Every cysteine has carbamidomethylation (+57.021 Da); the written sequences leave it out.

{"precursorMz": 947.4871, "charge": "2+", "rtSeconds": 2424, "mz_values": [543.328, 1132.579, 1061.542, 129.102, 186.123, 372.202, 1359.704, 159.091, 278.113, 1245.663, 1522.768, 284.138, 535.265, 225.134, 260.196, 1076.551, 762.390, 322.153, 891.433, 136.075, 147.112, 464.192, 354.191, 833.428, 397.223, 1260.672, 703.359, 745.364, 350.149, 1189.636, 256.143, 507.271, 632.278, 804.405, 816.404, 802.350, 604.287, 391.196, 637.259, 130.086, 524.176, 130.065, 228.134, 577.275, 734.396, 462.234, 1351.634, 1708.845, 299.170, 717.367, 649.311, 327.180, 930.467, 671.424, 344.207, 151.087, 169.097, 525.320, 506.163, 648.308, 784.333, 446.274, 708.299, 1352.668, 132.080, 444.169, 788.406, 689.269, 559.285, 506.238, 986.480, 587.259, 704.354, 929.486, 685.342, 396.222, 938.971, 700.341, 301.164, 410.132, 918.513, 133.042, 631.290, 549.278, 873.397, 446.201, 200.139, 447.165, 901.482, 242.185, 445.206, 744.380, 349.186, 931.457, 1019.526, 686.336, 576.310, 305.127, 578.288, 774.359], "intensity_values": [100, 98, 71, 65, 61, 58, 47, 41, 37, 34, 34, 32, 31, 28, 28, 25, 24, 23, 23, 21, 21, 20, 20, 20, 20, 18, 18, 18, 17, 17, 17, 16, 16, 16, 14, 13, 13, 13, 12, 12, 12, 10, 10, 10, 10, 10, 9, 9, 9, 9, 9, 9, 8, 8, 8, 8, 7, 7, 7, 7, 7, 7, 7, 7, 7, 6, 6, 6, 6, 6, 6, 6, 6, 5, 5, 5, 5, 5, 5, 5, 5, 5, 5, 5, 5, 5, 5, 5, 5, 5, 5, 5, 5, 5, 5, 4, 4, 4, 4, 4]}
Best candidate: GKWYNLAIGSTCPWLK 99%
Elemental formula: C89H132N22O22S
Monoisotopic mass: 1892.9607 Da
Share of listed intensity explained: 77%
Bond coverage: 13 of 15
Protein: Protein AMBP (AMBP, P02760)
Protein positions: 42-57
Species: Homo sapiens
Precursor neutral mass: 1892.960 Da
Order not shown by the fragments: G1-K2, I8-G9
Assignments:
y1-H2O+	129.102
y1-NH3+	130.086
Imm-C(cam)	133.042
Imm-Y	136.075
y1+	147.112
Imm-W	159.091
b2-NH3+	169.097
b2+	186.123
int(NL-CO)	200.139
int(NL)	228.134
y2-H2O+	242.185
int(PW-CO)	256.143
y2+	260.196
int(YN)	278.113
int(PW)	284.138
int(NLA)	299.170
int(WY-CO)	322.153
a3+	344.207
int(WY)	350.149
b3-H2O+	354.191
b3+	372.202
int(YNL)	391.196
int(PWL)	397.223
int(CPW)	444.169
y3+	446.274
int(YNLA)	462.234
int(WYN)	464.192
a4+	507.271
y4-H2O+	525.320
b4+	535.265
y4+	543.328
int(WYNL)	577.275
b5-H2O+	631.290
b5-NH3+	632.278
b5+	649.311
y5-NH3+	686.336
y5+	703.359
a6+	734.396
b6-H2O+	744.380
b6-NH3+	745.364
b6+	762.390
y6+	804.405
b7-NH3+	816.404
b7+	833.428
y7+	891.433
b8-NH3+	929.486
precursor-NH3++	938.971
y9+	1061.542
y10+	1132.579
y11+	1245.663
b12+	1351.634
y12+	1359.704
y13+	1522.768
y14+	1708.845

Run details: This sample is of Homo sapiens origin. Experimental condition: material: urine; clinical group: healthy; extract: protein fraction (ultrafiltration retentate, digested); fraction: fraction 7-9; method: LC-MS/MS, Q Exactive. Peptides were fragmented with HCD.